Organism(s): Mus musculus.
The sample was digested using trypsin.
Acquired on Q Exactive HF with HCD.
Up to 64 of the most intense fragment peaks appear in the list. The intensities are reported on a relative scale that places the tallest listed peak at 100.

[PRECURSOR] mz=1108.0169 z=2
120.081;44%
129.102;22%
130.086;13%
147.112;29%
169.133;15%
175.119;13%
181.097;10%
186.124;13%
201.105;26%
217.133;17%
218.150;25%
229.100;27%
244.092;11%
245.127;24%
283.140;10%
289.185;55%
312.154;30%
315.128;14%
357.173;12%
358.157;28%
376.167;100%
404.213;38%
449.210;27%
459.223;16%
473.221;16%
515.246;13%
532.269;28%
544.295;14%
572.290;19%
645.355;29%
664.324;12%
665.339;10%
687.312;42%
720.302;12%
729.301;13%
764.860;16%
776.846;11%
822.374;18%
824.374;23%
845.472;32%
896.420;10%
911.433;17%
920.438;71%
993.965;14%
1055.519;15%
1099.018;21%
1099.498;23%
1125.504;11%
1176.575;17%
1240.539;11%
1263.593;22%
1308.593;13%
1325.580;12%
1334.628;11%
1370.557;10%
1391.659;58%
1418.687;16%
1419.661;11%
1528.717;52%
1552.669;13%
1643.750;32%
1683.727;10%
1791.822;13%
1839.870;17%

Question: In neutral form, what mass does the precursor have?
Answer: 2214.019 Da = 2 × (m/z − 1.00728).

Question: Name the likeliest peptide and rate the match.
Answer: MPFPVN[+0.9840]HGASSEDSLLQDAAK
Probability: 0.99

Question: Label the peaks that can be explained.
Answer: 147.112 [y1] | 218.150 [y2] | 289.185 [y3] | 404.213 [y4] | 532.269 [y5] | 645.355 [y6] | 845.472 [y8] | 1176.575 [y11] | 1263.593 [y12] | 1334.628 [y13] | 1391.659 [y14] | 1528.717 [y15] | 764.860 [y15++] | 1643.750 [y16] | 822.374 [y16++] | 1839.870 [y18] | 920.438 [y18++] | 993.965 [y19++] | 229.100 [b2] | 376.167 [b3] | 473.221 [b4] | 572.290 [b5] | 687.312 [b6] | 824.374 [b7] | 1370.557 [b13] | 729.301 [b14++] | 129.102 [y1-H2O] | 130.086 [y1-NH3] | 515.246 [y5-NH3] | 911.433 [y18-H2O++] | 358.157 [b3-H2O] | 720.302 [b14-H2O++] | 1552.669 [b15-H2O] | 776.846 [b15-H2O++] | 201.105 [a2] | 544.295 [a5] | 1099.018 [parent-H2O++] | 1099.498 [parent-NH3++] | 217.133 [internal PF-CO] | 244.092 [internal QD] | 245.127 [internal PF] | 312.154 [internal PVN[+0.9840]] | 315.128 [internal QDA] | 357.173 [internal LQD] | 449.210 [internal PVN[+0.9840]H] | 459.223 [internal FPVN[+0.9840]] | 120.081 [immonium F]

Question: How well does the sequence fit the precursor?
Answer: The m/z calculates to 1108.0204, so the error is -3.2 ppm.

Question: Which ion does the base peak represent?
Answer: Ion: b3. m/z: 376.167. Corresponds to the first 3 residues (MPF), charge 1+.